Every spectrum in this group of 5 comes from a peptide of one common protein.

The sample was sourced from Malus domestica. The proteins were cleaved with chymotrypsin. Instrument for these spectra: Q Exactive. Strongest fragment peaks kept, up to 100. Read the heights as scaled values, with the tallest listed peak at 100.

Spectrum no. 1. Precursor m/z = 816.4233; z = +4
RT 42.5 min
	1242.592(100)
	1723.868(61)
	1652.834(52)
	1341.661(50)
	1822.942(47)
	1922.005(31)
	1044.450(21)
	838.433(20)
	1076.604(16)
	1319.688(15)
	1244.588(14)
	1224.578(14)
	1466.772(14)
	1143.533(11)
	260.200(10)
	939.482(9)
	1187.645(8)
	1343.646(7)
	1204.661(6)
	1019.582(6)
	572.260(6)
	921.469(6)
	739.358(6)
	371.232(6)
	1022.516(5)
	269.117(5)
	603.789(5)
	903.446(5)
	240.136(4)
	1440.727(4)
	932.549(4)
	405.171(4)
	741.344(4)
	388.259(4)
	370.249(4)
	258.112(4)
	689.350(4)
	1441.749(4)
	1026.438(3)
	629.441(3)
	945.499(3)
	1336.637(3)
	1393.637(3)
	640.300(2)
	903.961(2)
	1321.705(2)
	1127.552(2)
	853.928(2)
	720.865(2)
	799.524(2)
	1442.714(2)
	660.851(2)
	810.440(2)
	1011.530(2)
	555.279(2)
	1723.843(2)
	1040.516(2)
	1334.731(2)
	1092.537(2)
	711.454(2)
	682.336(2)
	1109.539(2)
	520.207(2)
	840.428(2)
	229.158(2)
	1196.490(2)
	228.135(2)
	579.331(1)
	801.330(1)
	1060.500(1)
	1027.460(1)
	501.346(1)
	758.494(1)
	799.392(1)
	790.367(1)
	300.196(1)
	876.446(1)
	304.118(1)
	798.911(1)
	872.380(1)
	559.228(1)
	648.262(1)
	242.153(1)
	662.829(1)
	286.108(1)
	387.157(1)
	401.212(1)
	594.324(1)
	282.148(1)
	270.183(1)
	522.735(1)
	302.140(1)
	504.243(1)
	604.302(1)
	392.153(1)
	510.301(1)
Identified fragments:
m/z 228.135: VAG internal
m/z 242.153: IQ internal
m/z 258.112: AGE internal
m/z 260.200: y2
m/z 270.183: VVA internal
m/z 286.108: TSD-H2O internal
m/z 300.196: b3
m/z 302.140: SDV internal
m/z 304.118: TSD internal
m/z 370.249: y3-H2O
m/z 371.232: b4
m/z 388.259: y3
m/z 501.346: y4
m/z 510.301: y9(2+)
m/z 520.207: EFDQ internal
m/z 555.279: b12-H2O(2+)
m/z 579.331: b6
m/z 594.324: y11-NH3(2+)
m/z 629.441: y5
m/z 682.336: b7
m/z 720.865: b15(2+)
m/z 739.358: b8
m/z 758.494: y6
m/z 810.440: a9
m/z 838.433: b9
m/z 853.928: y16-NH3(2+)
m/z 903.446: y17-NH3(2+)
m/z 921.469: b10-H2O
m/z 932.549: y8
m/z 939.482: b10
m/z 1019.582: y9
m/z 1022.516: b11-H2O
m/z 1040.516: b11
m/z 1076.604: y10
m/z 1109.539: b12-H2O
m/z 1127.552: b12
m/z 1187.645: y11-NH3
m/z 1204.661: y11
m/z 1224.578: b13-H2O
m/z 1242.592: b13
m/z 1244.588: b26-NH3(2+)
m/z 1319.688: y12
m/z 1341.661: b14
m/z 1440.727: b15
m/z 1466.772: y13
m/z 1652.834: y15
m/z 1723.843: y16
m/z 1822.942: y17
m/z 1922.005: y18
Match: VVTAAHCGVTTSDVVVAGEFDQGSSSEKIQKL - 99%

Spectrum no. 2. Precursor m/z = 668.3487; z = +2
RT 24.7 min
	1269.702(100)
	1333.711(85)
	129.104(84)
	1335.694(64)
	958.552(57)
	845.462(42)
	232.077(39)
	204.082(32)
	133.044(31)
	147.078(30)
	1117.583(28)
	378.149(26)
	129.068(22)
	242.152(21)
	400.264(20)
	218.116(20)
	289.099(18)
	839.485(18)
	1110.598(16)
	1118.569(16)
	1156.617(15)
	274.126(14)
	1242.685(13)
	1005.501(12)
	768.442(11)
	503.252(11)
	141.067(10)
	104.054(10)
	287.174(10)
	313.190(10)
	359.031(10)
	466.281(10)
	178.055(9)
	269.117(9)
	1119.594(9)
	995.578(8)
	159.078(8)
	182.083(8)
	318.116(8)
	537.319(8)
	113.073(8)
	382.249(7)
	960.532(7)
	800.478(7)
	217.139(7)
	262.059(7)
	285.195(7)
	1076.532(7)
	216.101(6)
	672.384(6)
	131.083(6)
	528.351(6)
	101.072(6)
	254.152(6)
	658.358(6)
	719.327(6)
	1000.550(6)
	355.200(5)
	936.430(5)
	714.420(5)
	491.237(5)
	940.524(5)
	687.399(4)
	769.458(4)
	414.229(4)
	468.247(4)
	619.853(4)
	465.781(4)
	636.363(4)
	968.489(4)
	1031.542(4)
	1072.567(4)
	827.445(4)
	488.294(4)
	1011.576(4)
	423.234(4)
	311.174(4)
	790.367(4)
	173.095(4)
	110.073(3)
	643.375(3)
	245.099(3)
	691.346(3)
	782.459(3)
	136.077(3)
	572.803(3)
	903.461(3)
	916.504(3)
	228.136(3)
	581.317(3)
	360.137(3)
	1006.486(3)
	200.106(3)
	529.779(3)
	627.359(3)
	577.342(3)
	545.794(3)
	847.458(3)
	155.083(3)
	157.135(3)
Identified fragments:
m/z 104.054: immonium M
m/z 129.068: y2-H2O
m/z 131.083: a2
m/z 133.044: immonium C(cam)
m/z 141.067: b2-H2O
m/z 147.078: y2
m/z 159.078: b2
m/z 200.106: y3-H2O
m/z 218.116: y3
m/z 287.174: b3
m/z 289.099: C(cam)AG internal
m/z 313.190: b6-H2O(2+)
m/z 318.116: DAM internal
m/z 360.137: y4-H2O
m/z 378.149: y4
m/z 382.249: b4-H2O
m/z 400.264: b4
m/z 414.229: b8-H2O(2+)
m/z 423.234: b8(2+)
m/z 491.237: y5
m/z 528.351: b5
m/z 643.375: b6
m/z 714.420: b7
m/z 827.445: b8-H2O
m/z 845.462: b8
m/z 936.430: y9
m/z 940.524: b9-H2O
m/z 958.552: b9
m/z 1118.569: b10
m/z 1335.694: precursor
Match: GTKIKDAMIC(cam)AGA - 99%

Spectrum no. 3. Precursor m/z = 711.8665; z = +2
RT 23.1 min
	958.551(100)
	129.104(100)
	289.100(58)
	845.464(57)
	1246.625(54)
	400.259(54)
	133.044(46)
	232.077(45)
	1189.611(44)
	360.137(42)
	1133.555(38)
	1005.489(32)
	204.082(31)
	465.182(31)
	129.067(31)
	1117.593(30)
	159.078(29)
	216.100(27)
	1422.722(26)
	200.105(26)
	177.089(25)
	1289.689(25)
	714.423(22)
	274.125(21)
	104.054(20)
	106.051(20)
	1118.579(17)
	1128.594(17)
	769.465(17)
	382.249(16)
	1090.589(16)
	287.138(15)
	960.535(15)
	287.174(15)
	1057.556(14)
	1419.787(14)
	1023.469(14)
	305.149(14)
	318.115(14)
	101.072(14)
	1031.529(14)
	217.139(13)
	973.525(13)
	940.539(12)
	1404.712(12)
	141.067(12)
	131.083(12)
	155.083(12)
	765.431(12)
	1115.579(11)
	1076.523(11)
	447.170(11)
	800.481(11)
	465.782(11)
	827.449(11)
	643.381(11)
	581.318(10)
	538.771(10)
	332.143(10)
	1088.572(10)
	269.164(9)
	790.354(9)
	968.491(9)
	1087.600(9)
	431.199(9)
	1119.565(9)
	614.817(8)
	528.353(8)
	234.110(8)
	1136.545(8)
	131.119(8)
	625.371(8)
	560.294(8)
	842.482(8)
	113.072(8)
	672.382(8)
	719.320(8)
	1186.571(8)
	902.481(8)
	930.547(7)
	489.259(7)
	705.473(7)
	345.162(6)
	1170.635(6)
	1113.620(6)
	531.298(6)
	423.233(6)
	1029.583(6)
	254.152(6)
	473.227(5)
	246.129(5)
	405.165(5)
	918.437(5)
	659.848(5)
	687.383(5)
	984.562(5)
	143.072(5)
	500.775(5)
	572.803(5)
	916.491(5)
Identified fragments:
m/z 104.054: immonium M
m/z 106.051: y1
m/z 131.083: a2
m/z 133.044: immonium C(cam)
m/z 141.067: b2-H2O
m/z 159.078: b2
m/z 177.089: y2
m/z 200.105: AGA internal
m/z 216.100: y3-H2O
m/z 234.110: y3
m/z 269.164: b3-H2O
m/z 287.138: y4-H2O
m/z 287.174: b3
m/z 289.100: C(cam)AG internal
m/z 305.149: y4
m/z 318.115: DAM internal
m/z 345.162: IC(cam)A internal
m/z 360.137: C(cam)AGA internal
m/z 382.249: b4-H2O
m/z 400.259: b4
m/z 405.165: MIC(cam) internal
m/z 423.233: b8(2+)
m/z 431.199: DAMI internal
m/z 447.170: y5-H2O
m/z 465.182: y5
m/z 528.353: b5
m/z 614.817: b12-H2O(2+)
m/z 625.371: b6-H2O
m/z 643.381: b6
m/z 714.423: b7
m/z 827.449: b8-H2O
m/z 845.464: b8
m/z 930.547: a9
m/z 940.539: b9-H2O
m/z 958.551: b9
m/z 1023.469: y10
m/z 1090.589: a10
m/z 1118.579: b10
m/z 1136.545: y11
m/z 1189.611: b11
m/z 1246.625: b12
m/z 1422.722: precursor
Match: GTKIKDAMIC(cam)AGAS - 99%

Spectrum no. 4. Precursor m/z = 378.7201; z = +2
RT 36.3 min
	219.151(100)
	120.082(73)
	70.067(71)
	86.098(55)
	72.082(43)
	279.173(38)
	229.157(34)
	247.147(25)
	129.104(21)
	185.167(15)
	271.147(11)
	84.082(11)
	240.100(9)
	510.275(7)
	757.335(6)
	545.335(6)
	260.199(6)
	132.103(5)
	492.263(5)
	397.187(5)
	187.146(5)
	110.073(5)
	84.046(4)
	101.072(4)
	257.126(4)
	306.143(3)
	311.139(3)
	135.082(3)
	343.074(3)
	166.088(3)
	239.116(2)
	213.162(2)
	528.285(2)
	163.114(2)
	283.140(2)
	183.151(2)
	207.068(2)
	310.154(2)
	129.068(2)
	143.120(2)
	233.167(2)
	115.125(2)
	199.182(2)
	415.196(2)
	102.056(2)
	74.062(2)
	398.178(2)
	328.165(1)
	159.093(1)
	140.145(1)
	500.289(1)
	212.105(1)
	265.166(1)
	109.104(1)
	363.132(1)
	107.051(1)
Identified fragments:
m/z 70.067: immonium P
m/z 84.046: immonium Q-NH3
m/z 86.098: immonium L/I
m/z 101.072: a1
m/z 132.103: y1
m/z 229.157: y2
m/z 239.116: b2-H2O
m/z 240.100: b2-NH3
m/z 257.126: b2
m/z 310.154: b3-H2O
m/z 311.139: b3-NH3
m/z 328.165: b3
m/z 397.187: b4-H2O
m/z 415.196: b4
m/z 500.289: a5
m/z 510.275: b5-H2O
m/z 528.285: b5
Match: QQASLPL - 99%

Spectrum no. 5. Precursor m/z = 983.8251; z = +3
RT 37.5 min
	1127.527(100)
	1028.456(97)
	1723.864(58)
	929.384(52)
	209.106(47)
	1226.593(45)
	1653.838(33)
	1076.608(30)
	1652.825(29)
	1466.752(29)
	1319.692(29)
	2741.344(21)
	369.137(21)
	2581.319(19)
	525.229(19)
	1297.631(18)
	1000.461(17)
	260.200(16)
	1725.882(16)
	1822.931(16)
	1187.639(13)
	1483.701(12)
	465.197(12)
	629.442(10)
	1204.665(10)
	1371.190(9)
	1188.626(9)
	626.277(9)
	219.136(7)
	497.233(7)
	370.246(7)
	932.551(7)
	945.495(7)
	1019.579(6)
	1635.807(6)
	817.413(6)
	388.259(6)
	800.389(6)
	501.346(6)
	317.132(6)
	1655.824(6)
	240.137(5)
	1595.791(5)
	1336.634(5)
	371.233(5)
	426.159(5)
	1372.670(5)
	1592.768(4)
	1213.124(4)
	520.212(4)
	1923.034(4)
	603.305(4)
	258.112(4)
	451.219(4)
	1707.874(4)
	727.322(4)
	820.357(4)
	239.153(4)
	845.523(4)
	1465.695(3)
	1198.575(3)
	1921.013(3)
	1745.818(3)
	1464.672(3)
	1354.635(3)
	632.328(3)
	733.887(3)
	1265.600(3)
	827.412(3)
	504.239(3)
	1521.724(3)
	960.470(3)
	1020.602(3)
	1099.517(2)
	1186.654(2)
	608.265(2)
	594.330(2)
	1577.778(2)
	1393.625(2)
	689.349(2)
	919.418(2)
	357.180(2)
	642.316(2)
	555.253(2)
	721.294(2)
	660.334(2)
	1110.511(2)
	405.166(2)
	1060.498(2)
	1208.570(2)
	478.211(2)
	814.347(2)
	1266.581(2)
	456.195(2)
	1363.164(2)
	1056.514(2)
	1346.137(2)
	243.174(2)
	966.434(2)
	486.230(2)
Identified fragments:
m/z 209.106: b2
m/z 243.174: y2-NH3
m/z 258.112: AGE internal
m/z 260.200: y2
m/z 317.132: C(cam)GV internal
m/z 357.180: VAGE internal
m/z 369.137: b3
m/z 370.246: y3-H2O
m/z 371.233: y3-NH3
m/z 388.259: y3
m/z 405.166: TTSD internal
m/z 426.159: b4
m/z 456.195: b9-H2O(2+)
m/z 465.197: b9(2+)
m/z 497.233: a5
m/z 501.346: y4
m/z 520.212: EFDQ internal
m/z 525.229: b5
m/z 555.253: b11-H2O(2+)
m/z 594.330: y11-NH3(2+)
m/z 608.265: b6-H2O
m/z 626.277: b6
m/z 629.442: y5
m/z 727.322: b7
m/z 733.887: y13(2+)
m/z 814.347: b8
m/z 845.523: y7
m/z 929.384: b9
m/z 932.551: y8
m/z 1000.461: b20-H2O(2+)
m/z 1019.579: y9
m/z 1028.456: b10
m/z 1076.608: y10
m/z 1127.527: b11
m/z 1186.654: y11-H2O
m/z 1187.639: y11-NH3
m/z 1204.665: y11
m/z 1208.570: b12-H2O
m/z 1213.124: y23(2+)
m/z 1226.593: b12
m/z 1297.631: b13
m/z 1319.692: y12
m/z 1336.634: b14-H2O
m/z 1371.190: y26(2+)
m/z 1465.695: b15-H2O
m/z 1466.752: y13
m/z 1483.701: b15
m/z 1577.778: y14-H2O
m/z 1595.791: y14
m/z 1635.807: y15-NH3
m/z 1652.825: y15
m/z 1653.838: y15+i
m/z 1723.864: y16
m/z 1745.818: b17
m/z 1822.931: y17
m/z 2581.319: y25
m/z 2741.344: y26
Match: AHC(cam)GVTTSDVVVAGEFDQGSSSEKIQKL - 99%

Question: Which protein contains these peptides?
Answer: Chymotrypsinogen A (P00766, Bos taurus).

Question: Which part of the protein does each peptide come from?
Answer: VVTAAHCGVTTSDVVVAGEFDQGSSSEKIQKL (52-83), AHCGVTTSDVVVAGEFDQGSSSEKIQKL (56-83), QQASLPL (156-162), GTKIKDAMICAGA (173-185), GTKIKDAMICAGAS (173-186).

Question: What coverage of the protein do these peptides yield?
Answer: Residues covered: 53; residues in the protein: 245; coverage: 22%.